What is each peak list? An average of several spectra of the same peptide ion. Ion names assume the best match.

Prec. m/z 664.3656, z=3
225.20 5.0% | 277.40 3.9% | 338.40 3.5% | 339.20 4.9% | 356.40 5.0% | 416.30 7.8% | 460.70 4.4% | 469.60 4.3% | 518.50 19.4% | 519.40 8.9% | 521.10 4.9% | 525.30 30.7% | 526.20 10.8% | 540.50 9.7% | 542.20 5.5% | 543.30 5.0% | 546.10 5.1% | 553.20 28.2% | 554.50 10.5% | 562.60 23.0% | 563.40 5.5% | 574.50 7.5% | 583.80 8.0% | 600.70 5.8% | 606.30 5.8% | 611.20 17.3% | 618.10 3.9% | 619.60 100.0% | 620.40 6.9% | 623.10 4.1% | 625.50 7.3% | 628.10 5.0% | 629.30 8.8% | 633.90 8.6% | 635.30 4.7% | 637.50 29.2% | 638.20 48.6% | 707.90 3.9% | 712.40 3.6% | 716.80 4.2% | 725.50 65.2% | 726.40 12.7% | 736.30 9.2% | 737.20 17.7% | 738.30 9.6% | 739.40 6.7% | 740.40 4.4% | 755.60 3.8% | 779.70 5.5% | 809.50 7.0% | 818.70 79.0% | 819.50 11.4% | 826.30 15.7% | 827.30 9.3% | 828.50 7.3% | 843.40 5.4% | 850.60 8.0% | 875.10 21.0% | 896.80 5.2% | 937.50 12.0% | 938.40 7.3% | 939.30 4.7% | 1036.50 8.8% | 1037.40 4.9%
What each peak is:
| m/z | ion |
|---|---|
| 416.30 | y3 +QLR |
| 553.20 | y4 +H |
| 826.30 | y7 +SSV |
| 1036.50 | y9 +PL |
| 562.60 | y10(2+) +S |
| 619.60 | y11(2+) +N |
| 725.50 | y13(2+) +LV |
| 818.70 | y14(2+) +W |
| 875.10 | y15(2+) +I |
| 542.20 | b4 |
| 635.30 | y5-NH3 |
| 525.30 | b4-NH3 |
| 638.20 | b5-NH3 |
| 736.30 | b6-H2O |
| 737.20 | b6-NH3 |
| 526.20 | b4-NH3 iso1 |
| 738.30 | b6-NH3 iso1 |
| 827.30 | y7 iso1 |
| 1037.40 | y9 iso1 |
Proposed peptide: QNIWLVNSPLSSVHQLR
Estimated probability: 99%
Other candidates: none
Modified residues: none; Formula: C89H143N27O25; Monoisotopic mass: 1990.0748 Da; Taxon: Schizosaccharomyces pombe; Residues whose order the peaks leave open: Q1-N2, L5-V6, P9-L10, S11-V13, Q15-R17

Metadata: Species of origin: Schizosaccharomyces pombe. Precursor fragmentation: CID. Fragments were measured at unit resolution, so match them within 0.5 m/z.